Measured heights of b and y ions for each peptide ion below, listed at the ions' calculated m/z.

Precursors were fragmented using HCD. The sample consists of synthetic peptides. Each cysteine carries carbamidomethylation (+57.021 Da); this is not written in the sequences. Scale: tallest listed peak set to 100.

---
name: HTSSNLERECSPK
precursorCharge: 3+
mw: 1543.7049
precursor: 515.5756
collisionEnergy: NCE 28
masses: [147.11,239.11,244.17,331.20,388.69,491.23,527.22,527.75,607.76,610.29,651.28,653.81,699.81,704.33]
heights: [2,21,13,2,4,6,4,4,6,4,28,68,6,100]
label: ["y1","b2","y2","y3","y6++","y4","b5","b9++","b10++","y10++","b11++","y11++","b12++","y12++"]

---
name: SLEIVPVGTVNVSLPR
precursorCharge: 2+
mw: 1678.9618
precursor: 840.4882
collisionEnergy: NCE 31
masses: [201.12,272.17,330.17,443.25,472.29,542.32,569.83,619.37,685.40,784.47,885.52,942.54,1041.61,1138.66,1237.73,1350.81]
heights: [12,3,40,20,2,4,9,2,2,2,2,10,3,100,9,2]
label: ["b2","y2","b3","b4","y4","b5","y11++","y12++","y6","y7","y8","y9","y10","y11","y12","y13"]

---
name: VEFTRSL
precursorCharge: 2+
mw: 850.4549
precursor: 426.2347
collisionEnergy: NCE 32
masses: [219.13,229.12,375.24,476.28,623.35,752.39]
heights: [1,19,5,19,100,48]
label: ["y2","b2","y3","y4","y5","y6"]

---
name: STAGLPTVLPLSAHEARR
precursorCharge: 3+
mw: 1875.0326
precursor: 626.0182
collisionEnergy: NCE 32
masses: [175.12,189.09,317.15,430.23,518.79,575.33,624.86,675.39,723.91,780.45,808.97,844.48,1036.56]
heights: [5,3,8,2,6,4,4,5,100,3,12,14,3]
label: ["y1","b2","b4","b5","y9++","y10++","y11++","y12++","y13++","y14++","y15++","y16++","y9"]

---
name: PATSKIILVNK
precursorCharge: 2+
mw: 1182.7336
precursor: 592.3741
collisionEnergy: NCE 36
masses: [147.11,169.10,243.14,261.16,270.14,357.18,360.22,473.31,485.27,508.33,543.85,586.39,598.36,699.48,711.44,824.52,914.60,923.59,1015.65,1086.69]
heights: [71,85,15,100,25,18,29,35,32,13,9,34,41,27,40,36,14,12,25,13]
label: ["y1","b2","b5++","y2","b3","b4","y3","y4","b5","y9++","y10++","y5","b6","y6","b7","b8","y8","b9","y9","y10"]

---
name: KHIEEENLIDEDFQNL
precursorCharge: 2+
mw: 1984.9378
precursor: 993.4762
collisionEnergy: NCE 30
masses: [132.10,246.14,266.16,374.20,379.25,497.25,553.80,611.31,637.33,733.34,766.37,806.88,870.91,880.42,927.93,993.50,1106.58,1221.61,1350.65,1465.68]
heights: [2,10,3,5,6,4,3,7,7,15,6,5,7,9,4,100,28,9,5,5]
label: ["y1","y2","b2","y3","b3","b8++","b9++","b10++","b5","b12++","b6","b13++","b14++","b7","b15++","b8","b9","b10","b11","b12"]